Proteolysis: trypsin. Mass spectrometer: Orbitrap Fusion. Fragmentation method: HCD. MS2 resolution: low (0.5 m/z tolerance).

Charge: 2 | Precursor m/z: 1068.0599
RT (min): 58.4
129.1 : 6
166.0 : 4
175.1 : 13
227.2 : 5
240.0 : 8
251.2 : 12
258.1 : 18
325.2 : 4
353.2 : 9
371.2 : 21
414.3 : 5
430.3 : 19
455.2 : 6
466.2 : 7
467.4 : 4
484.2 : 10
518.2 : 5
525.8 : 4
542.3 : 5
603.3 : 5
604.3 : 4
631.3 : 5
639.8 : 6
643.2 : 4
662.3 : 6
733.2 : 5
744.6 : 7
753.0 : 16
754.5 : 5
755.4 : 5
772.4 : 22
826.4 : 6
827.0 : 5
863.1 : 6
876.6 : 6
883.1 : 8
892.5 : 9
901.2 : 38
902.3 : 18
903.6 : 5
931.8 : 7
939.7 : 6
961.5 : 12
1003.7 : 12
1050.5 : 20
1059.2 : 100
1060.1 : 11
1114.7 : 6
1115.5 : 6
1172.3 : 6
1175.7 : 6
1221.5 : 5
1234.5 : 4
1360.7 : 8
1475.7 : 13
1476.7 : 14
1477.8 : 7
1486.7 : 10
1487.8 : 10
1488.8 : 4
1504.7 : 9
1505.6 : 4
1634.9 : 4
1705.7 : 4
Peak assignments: y1 +R 175.1, y3 +RV 430.3, y6 +KVD 772.4, y8 +YD 1050.5, y8^2 525.8, y10^2 +ID 639.8, y12 +PE 1504.7, y12^2 753.0, y13^2 +F 826.4, y14^2 +I 883.1, y15^2 +I 939.7, y16^2 +Q 1003.7, b2 +EQ 258.1, b3 +I 371.2, b4 +I 484.2, b5 +F 631.3, b14 1705.7, y6-18 754.5, y12-18 1486.7, y13-17 1634.9, b2-18 240.0, b3-18 353.2, b4-18 466.2, a5 603.3, p-18^2 1059.2, y12-18+i 1487.8, y12+i 1505.6
Suggested sequence: EQIIFPEIDYDKVDRVR - 99%
Modified residues: none
Theoretical neutral mass: 2134.1059 Da
Precursor error: -0.3 ppm
Observed mass: 2134.105 Da